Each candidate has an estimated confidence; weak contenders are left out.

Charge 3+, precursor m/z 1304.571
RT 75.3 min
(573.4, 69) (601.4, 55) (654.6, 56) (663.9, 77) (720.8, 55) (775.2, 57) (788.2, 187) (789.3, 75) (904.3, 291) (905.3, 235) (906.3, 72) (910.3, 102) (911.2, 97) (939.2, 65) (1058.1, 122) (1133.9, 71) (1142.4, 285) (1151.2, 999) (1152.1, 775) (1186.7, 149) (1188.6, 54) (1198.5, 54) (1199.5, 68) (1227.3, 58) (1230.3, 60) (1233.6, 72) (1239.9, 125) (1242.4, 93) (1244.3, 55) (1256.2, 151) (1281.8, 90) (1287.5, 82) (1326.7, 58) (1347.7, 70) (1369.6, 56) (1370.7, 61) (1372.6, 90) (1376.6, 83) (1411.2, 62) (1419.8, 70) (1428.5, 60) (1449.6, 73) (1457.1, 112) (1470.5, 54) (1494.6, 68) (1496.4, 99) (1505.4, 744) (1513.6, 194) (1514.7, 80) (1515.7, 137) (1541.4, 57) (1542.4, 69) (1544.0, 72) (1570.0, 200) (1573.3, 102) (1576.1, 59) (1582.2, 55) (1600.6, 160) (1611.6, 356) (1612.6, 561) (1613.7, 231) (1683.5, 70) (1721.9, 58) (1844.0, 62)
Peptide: (tmt)-GGGGDMAEPS(ph)EAGDAPPDDGPPGELGPDGPDGPEEK(tmt)
Conf.: high
Chemical formula: C154[13C]8H246N39[15N]2O67PS
Share of listed intensity explained: 44%
Bond coverage: 11 of 35
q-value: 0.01
Protein match: U1 small nuclear ribonucleoprotein 70 kDa (SNRNP70, P08621)
Position in protein: 311-346
Species: Homo sapiens
Measured neutral mass: 3910.691 Da
Marked peaks:
(573.4, 69)(b5) (601.4, 55)(none) (654.6, 56)(none) (663.9, 77)(y11²⁺) (720.8, 55)(none) (775.2, 57)(b7) (788.2, 187)(y5) (789.3, 75)(y5 M+1) (904.3, 291)(b8) (905.3, 235)(none) (906.3, 72)(none) (910.3, 102)(y16²⁺) (911.2, 97)(none) (939.2, 65)(none) (1058.1, 122)(none) (1133.9, 71)(none) (1142.4, 285)(y21-H2O²⁺ or y21-NH3²⁺) (1151.2, 999)(y21²⁺) (1152.1, 775)(none) (1186.7, 149)(y22²⁺) (1188.6, 54)(none) (1198.5, 54)(none) (1199.5, 68)(b11-H3PO4) (1227.3, 58)(none) (1230.3, 60)(none) (1233.6, 72)(none) (1239.9, 125)(none) (1242.4, 93)(none) (1244.3, 55)(none) (1256.2, 151)(none) (1281.8, 90)(none) (1287.5, 82)(none) (1326.7, 58)(y11) (1347.7, 70)(none) (1369.6, 56)(none) (1370.7, 61)(b27²⁺) (1372.6, 90)(y26²⁺) (1376.6, 83)(none) (1411.2, 62)(none) (1419.8, 70)(none) (1428.5, 60)(none) (1449.6, 73)(none) (1457.1, 112)(none) (1470.5, 54)(none) (1494.6, 68)(none) (1496.4, 99)(none) (1505.4, 744)(b30²⁺) (1513.6, 194)(b15-H3PO4 or b31-H3PO4²⁺) (1514.7, 80)(none) (1515.7, 137)(none) (1541.4, 57)(none) (1542.4, 69)(b32-H3PO4²⁺) (1544.0, 72)(none) (1570.0, 200)(none) (1573.3, 102)(none) (1576.1, 59)(none) (1582.2, 55)(b32-H2O²⁺) (1600.6, 160)(none) (1611.6, 356)(b15) (1612.6, 561)(none) (1613.7, 231)(none) (1683.5, 70)(none) (1721.9, 58)(none) (1844.0, 62)(none)

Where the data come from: Species sampled: Homo sapiens. The digesting enzyme was trypsin. Fragment spectra were generated by CID and measured on Orbitrap Fusion Lumos. Expect fragment mass errors of up to 0.5 m/z.